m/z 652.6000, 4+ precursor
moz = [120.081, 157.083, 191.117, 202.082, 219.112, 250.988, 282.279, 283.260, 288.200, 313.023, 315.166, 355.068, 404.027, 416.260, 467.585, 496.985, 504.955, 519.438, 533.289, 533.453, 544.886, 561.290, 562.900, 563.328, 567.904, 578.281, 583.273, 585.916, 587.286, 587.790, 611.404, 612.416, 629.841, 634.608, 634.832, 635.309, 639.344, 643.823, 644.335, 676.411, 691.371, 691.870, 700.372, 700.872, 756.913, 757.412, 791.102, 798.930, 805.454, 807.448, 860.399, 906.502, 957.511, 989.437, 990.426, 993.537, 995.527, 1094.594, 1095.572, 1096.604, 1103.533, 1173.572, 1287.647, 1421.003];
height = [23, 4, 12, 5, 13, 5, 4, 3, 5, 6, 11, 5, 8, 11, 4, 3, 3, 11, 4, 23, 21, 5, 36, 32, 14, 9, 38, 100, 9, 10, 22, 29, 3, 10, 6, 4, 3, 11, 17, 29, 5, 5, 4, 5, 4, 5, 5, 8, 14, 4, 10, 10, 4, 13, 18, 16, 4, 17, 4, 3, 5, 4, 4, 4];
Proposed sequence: FASTMVHALNTILLTSTELFQLR isolated at M+1
Probability correct: 0.50
Not ruled out: FASTMVHALN[+0.9840]TILLTSTELFQLR 0.40
Either deamidation, or the instrument picked a heavier isotope.
Source protein: Protein VAC14 homolog (VAC14, Q08AM6)
Organism: Homo sapiens
Explained peaks for the leading candidate: 120.081 [F immonium], 191.117 [a2+], 219.112 [b2+], 288.200 [y2+], 416.260 [y3+], 563.328 [y4+], 578.281 [b11-H2O++], 587.286 [b11++], 587.790 [b11++ M+1], 676.411 [y5+], 691.371 [b13-H2O++], 691.870 [b13-H2O++ M+1], 700.372 [b13++], 700.872 [b13++ M+1], 756.913 [b14++], 757.412 [b14++ M+1], 798.930 [b15-NH3++], 805.454 [y6+], 906.502 [y7+], 993.537 [y8+], 1173.572 [b11+]

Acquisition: The sample was sourced from Homo sapiens. Digested with trypsin. Frag. method: HCD.